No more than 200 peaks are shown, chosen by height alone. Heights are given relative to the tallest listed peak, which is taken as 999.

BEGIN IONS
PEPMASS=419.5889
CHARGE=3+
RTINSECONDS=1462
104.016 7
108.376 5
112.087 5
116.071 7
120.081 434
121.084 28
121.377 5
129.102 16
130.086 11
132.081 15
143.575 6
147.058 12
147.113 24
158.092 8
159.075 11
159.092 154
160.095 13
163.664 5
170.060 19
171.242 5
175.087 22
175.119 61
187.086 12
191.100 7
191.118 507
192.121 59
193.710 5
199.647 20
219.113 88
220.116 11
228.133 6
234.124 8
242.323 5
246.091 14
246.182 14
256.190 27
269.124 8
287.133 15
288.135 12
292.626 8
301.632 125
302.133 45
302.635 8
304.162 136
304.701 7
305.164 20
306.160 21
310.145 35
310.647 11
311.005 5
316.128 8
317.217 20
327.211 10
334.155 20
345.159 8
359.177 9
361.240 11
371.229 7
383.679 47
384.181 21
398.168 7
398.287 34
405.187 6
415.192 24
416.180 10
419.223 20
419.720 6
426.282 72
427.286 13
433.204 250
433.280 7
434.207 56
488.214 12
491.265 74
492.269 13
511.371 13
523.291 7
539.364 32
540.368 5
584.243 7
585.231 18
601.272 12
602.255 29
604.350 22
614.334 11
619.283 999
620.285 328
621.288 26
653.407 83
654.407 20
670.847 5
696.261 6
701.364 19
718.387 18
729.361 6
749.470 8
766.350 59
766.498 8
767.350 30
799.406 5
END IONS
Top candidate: LRGVLNIC(pam)AVK
ID confidence: 40%
Other contenders: anything else, probability 60%
Neutral mass: 1255.745 Da
Assigned peaks:
  112.087 Imm-R-NH3
  129.102 y1-H2O
  130.086 y1-NH3
  147.113 y1
  246.182 y2
  317.217 y3
  327.211 b3
  398.287 a4
  426.282 b4
  427.286 b4 13C
  491.265 y4
  492.269 y4 13C
  511.371 a5
  539.364 b5
  540.368 b5 13C
  604.350 y5
  653.407 b6
  654.407 b6 13C
  701.364 y6-NH3
  718.387 y6
  749.470 b7-NH3
  766.498 b7

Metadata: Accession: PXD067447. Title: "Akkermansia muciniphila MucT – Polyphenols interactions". In terms of species, the sample is from Akkermansia muciniphila ATCC BAA-835. Sample details: strain: MucT (ATCC BAA-835); material: cells; medium: basal medium; treatment: vehicle control; time: 21 h. Digested with trypsin. Instrument: Orbitrap Exploris 480 (fragmentation by HCD).